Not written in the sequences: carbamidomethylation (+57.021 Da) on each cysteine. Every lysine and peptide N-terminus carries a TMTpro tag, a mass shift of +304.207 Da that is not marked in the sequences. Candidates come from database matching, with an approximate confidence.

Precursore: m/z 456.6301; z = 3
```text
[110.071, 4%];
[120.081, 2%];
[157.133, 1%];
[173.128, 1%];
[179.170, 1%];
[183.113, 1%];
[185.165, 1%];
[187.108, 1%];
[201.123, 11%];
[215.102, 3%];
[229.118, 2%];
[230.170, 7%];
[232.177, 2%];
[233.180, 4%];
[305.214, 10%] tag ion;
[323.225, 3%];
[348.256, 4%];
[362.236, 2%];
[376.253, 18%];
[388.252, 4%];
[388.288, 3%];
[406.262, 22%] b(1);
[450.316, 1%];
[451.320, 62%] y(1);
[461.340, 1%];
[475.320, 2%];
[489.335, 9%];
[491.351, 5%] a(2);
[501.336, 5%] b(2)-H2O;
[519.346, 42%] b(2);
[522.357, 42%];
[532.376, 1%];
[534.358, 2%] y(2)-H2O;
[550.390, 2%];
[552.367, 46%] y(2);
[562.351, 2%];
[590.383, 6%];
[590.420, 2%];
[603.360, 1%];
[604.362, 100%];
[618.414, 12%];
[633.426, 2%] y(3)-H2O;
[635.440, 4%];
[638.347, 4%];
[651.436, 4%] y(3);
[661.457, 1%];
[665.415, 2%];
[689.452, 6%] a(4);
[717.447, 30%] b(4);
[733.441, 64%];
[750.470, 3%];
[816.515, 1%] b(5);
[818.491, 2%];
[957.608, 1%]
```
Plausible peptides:
#1 TIPTVTK, probability 50%
#2 AIDLVTK, probability 30%
More than one sequence is compatible with the scan.
Precursor neutral mass: 1366.868 Da
Looks chimeric with: TLVDIAK [z=3] - 522.357 -> y(2), 618.414 -> b(3), 635.440 -> y(3), 733.441 -> b(4), 750.470 -> y(4)

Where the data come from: The material is from Rattus norvegicus. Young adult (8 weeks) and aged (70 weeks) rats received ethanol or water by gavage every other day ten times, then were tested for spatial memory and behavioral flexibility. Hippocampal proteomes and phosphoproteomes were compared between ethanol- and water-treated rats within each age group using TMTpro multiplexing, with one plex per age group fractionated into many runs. Sample details: material: hippocampus; time: aged (70 weeks old at start); tmt mix: ethanol gavage and water gavage rats; fraction: 10. Proteolysis was carried out with trypsin. MS instrument: Q Exactive HF.